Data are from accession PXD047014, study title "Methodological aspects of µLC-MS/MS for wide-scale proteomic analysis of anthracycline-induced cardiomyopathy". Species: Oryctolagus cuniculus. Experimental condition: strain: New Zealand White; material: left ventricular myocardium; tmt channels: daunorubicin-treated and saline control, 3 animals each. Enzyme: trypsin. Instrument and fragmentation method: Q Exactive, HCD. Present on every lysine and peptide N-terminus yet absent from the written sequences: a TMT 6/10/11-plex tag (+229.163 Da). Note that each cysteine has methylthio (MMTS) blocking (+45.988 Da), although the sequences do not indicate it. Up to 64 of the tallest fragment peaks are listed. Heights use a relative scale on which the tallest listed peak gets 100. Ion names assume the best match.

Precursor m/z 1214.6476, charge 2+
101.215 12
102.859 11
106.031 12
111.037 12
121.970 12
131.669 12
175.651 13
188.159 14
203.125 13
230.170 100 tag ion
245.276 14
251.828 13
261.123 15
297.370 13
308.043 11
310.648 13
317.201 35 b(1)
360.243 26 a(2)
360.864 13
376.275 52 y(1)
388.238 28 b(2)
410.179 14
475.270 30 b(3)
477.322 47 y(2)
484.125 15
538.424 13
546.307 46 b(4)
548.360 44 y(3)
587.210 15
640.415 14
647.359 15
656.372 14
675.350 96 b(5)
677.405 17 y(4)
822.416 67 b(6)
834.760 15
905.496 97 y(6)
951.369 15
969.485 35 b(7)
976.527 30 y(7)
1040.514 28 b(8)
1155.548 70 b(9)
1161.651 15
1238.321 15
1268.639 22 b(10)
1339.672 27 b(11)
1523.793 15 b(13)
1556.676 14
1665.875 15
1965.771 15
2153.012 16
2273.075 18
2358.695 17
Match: SASAEFFADIALAPMEATK [99%]
PTMs: only the fixed ones
Calculated mass: 2427.2761 Da
Precursor mass error: +1.9 ppm
Share of listed intensity explained: 66%
Cleavages seen: 17 of 18
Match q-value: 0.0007
From protein: Solute carrier family 25 member 3 (SLC25A3, A0A5F9D9Z9)
Species: Oryctolagus cuniculus
Precursor neutral mass: 2427.281 Da
Specificity: one end was not made by the enzyme
Order taken from the database: P14-M15